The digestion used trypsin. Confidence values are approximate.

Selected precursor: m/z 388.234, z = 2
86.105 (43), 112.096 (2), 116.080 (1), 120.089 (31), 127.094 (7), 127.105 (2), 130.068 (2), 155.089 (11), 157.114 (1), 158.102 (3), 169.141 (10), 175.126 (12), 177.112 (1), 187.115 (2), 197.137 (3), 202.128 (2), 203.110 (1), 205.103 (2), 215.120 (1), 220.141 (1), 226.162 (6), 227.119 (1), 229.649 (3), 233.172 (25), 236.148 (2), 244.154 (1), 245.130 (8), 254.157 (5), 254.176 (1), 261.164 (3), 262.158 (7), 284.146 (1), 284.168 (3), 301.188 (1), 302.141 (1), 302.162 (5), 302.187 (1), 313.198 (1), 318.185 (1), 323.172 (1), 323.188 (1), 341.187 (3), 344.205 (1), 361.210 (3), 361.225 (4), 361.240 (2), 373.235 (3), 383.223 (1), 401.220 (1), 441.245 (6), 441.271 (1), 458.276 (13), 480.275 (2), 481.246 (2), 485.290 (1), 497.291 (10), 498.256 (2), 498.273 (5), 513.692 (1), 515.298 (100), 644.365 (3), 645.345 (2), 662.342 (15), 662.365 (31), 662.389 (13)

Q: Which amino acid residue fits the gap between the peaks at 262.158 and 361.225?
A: Difference 99.067, in line with valine (V) (residue mass 99.068).

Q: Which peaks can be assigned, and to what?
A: y2 +SR = 262.158, y3 +V = 361.225, y4 +P = 458.276, y5 +G = 515.298, y6 +F = 662.365, b2 +IF = 261.164, b3 +G = 318.185, y2-NH3 = 245.130, y4-NH3 = 441.245, y5-H2O = 497.291, y5-NH3 = 498.273, y6-H2O = 644.365, y6-NH3 = 645.345, y6-NH3++ = 323.172, a2 = 233.172, int. GPVS = 341.187, int. FGPV = 401.220

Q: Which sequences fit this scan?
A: IFGPVSR
Reliability: confident, 99%
Competing matches: -

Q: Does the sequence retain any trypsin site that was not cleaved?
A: None.

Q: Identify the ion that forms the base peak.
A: m/z: 515.298 | Ion: y5 | Description: the last 5 residues (GPVSR), charge 1+